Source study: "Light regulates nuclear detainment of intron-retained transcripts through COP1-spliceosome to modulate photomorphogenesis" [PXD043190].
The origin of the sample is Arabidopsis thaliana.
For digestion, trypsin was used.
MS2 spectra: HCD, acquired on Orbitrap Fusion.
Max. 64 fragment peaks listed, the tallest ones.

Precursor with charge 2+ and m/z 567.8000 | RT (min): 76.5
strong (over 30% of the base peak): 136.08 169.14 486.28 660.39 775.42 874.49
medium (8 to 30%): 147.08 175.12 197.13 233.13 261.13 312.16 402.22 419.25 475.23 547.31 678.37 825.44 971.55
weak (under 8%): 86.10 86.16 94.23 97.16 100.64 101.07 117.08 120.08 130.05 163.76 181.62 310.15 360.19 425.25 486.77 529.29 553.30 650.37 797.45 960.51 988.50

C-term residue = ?
R (arginine).

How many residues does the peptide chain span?
A total of 9 residues.

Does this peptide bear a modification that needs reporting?
None to report.

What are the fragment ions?
y1 +R 175.12 | y3 +PF 419.25 | y4 +Q 547.31 | y5 +I 660.39 | y6 +D 775.42 | y7 +V 874.49 | y8 +P 971.55 | y8²⁺ 486.28 | b2 +YP 261.13 | b4 +VD 475.23 | b8 960.51 | y3-NH3 402.22 | a2 233.13 | internal-PV-CO 169.14 | internal-PV 197.13 | internal-PVD 312.16 | internal-PVDI 425.25 | immonium L/I 86.10 | immonium Q 101.07 | immonium F 120.08 | immonium Y 136.08

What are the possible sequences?
  YPVDIQPFR (0.99)

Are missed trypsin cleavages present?
No missed sites.

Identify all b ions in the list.
b2, b4 and b8.